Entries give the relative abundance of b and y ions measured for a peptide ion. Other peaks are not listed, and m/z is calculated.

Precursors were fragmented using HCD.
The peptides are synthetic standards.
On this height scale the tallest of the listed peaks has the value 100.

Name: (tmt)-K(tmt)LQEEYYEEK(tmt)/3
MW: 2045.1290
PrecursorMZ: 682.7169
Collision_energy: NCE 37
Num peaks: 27
294.218 15 b1^2
350.760 14 b2^2
376.276 34 y1
414.789 33 b3^2
479.310 45 b4^2
505.318 38 y2
543.832 100 b5^2
587.428 14 b1
625.363 50 b6^2
634.361 43 y3
700.512 6 b2
706.895 21 b7^2
771.416 23 b8^2
797.424 45 y4
828.571 7 b3
835.938 10 b9^2
957.613 7 b4
960.488 27 y5
1086.656 16 b5
1089.530 14 y6
1218.573 13 y7
1249.719 10 b6
1346.631 5 y8
1412.783 4 b7
1459.715 7 y9
1541.825 4 b8
1670.868 2 b9

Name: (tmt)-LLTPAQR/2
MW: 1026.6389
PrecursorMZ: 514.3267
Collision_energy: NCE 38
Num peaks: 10
175.119 100 y1
303.178 4 y2
343.254 51 b1
456.338 49 b2
471.267 31 y4
557.386 97 b3
572.315 18 y5
685.399 38 y6
725.476 36 b5
853.534 14 b6

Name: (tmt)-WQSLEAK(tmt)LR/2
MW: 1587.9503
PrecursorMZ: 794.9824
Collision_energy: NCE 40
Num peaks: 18
175.119 100 y1
288.203 12 y2
358.753 6 y4^2
416.250 96 b1
544.308 55 b2
587.361 8 y8^2
631.340 43 b3
645.461 11 y3
651.385 27 b7^2
707.927 15 b8^2
744.424 23 b4
845.541 24 y5
873.467 54 b5
944.504 31 b6
958.625 26 y6
1045.657 53 y7
1173.715 77 y8
1301.762 10 b7

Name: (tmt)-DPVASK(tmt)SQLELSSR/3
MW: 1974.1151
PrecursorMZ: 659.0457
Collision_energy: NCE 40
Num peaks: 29
175.119 33 y1
262.151 6 y2
345.197 100 b1
349.183 8 y3
442.250 11 b2
462.267 24 y4
528.826 10 b6^2
541.318 14 b3
572.342 9 b7^2
591.310 7 y5
612.355 12 b4
636.372 26 b8^2
638.875 3 y9^2
682.391 8 y10^2
692.914 12 b9^2
699.387 6 b5
704.394 8 y6
717.909 14 y11^2
757.435 30 b10^2
767.444 4 y12^2
813.977 6 b11^2
815.970 86 y13^2
832.452 6 y7
857.493 3 b12^2
901.009 9 b13^2
919.484 15 y8
1276.742 3 y9
1363.774 3 y10
1434.811 5 y11

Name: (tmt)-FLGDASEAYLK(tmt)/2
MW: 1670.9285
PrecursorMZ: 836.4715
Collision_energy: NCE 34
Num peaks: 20
376.276 78 y1
377.239 81 b1
489.360 41 y2
490.323 44 b2
547.344 15 b3
652.423 30 y3
662.371 100 b4
723.460 33 y4
733.408 19 b5
820.440 11 b6
852.503 11 y5
939.535 15 y6
949.483 26 b7
1010.572 48 y7
1020.520 22 b8
1125.599 7 y8
1182.620 22 y9
1183.583 33 b9
1295.704 19 y10
1296.667 26 b10

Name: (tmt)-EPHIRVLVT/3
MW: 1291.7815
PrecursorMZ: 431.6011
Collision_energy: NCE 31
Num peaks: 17
110.071 5 imm. H
120.066 24 y1
219.134 2 y2
297.166 4 b3^2
359.213 32 b1
419.269 2 y7^2
431.758 36 b5^2
456.266 6 b2
467.795 9 y8^2
481.293 39 b6^2
537.835 100 b7^2
587.369 22 b8^2
593.324 6 b3
700.472 13 y6
706.409 2 b4
837.531 3 y7
1074.662 2 b7

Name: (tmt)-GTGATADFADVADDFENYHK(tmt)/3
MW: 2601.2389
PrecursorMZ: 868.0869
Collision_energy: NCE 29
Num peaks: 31
257.171 23 y2^2
338.703 9 y3^2
376.276 92 y1
388.239 6 b2
395.724 11 y4^2
460.245 12 y5^2
513.335 62 y2
516.298 16 b4
533.780 25 y6^2
591.293 16 y7^2
617.346 24 b5
676.398 19 y3
684.325 13 y9^2
688.383 28 b6
733.859 10 y10^2
790.441 35 y4
803.410 100 b7
919.484 25 y5
950.478 24 b8
1021.515 24 b9
1066.552 21 y6
1136.542 78 b10
1181.579 15 y7
1235.611 25 b11
1296.606 30 y8
1306.648 9 b12
1367.643 34 y9
1421.675 10 b13
1466.711 7 y10
1536.702 19 b14
1581.738 10 y11

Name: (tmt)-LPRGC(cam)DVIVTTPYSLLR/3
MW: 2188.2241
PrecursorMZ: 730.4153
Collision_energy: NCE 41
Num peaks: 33
175.119 36 y1
288.203 5 y2
298.708 5 b3^2
327.218 4 b4^2
343.254 36 b1
374.721 1 y6^2
401.287 3 y3
407.234 3 b5^2
440.307 1 b2
464.747 100 b6^2
488.319 8 y4
514.281 22 b7^2
570.823 26 b8^2
596.408 1 b3
620.358 13 b9^2
651.382 7 y5
653.430 1 b4
670.882 3 b10^2
721.405 1 b11^2
748.435 18 y6
797.419 1 y14^2
813.460 1 b5
849.483 5 y7
928.487 28 b6
950.531 11 y8
951.521 5 b15^2
1027.556 8 b7
1049.599 10 y9
1140.640 6 b8
1162.683 4 y10
1239.708 1 b9
1261.751 4 y11
1593.830 1 y14

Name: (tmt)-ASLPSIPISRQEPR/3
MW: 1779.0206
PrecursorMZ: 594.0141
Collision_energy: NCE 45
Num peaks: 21
175.119 59 y1
272.172 100 y2
301.207 25 b1
388.239 62 b2
401.214 2 y3
443.249 1 y7^2
491.775 6 y8^2
501.323 87 b3
529.273 6 y4
598.376 9 b4
626.385 3 b10^2
640.359 5 y11^2
685.408 44 b5
754.935 2 b12^2
772.406 2 y6
798.492 9 b6
885.490 2 y7
982.543 9 y8
1095.627 1 y9
1182.659 2 y10
1279.712 5 y11

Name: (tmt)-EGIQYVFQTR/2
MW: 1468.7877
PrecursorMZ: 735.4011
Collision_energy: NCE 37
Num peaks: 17
175.119 72 y1
276.167 14 y2
359.213 47 b1
416.234 41 b2
529.318 48 b3
551.294 16 y4
650.362 11 y5
657.377 100 b4
813.425 18 y6
820.440 95 b5
919.509 57 b6
941.484 24 y7
1054.568 6 y8
1066.577 21 b7
1111.589 50 y9
1194.636 6 b8
1295.683 21 b9

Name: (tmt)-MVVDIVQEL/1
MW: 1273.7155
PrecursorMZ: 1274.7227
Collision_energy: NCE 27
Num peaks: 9
361.211 11 b1
389.203 2 y3
460.279 24 b2
559.348 33 b3
674.374 86 b4
787.459 88 b5
886.527 100 b6
1014.586 53 b7
1143.628 65 b8

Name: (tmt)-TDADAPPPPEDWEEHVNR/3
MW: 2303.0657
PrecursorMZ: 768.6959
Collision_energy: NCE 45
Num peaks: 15
175.119 6 y1
289.162 3 y2
331.218 4 b1
388.230 2 y3
446.245 16 b2
517.282 9 b3
525.289 7 y4
632.309 100 b4
654.332 4 y5
703.346 41 b5
783.374 2 y6
969.454 7 y7
1084.481 2 y8
1310.576 3 y10
1407.629 1 y11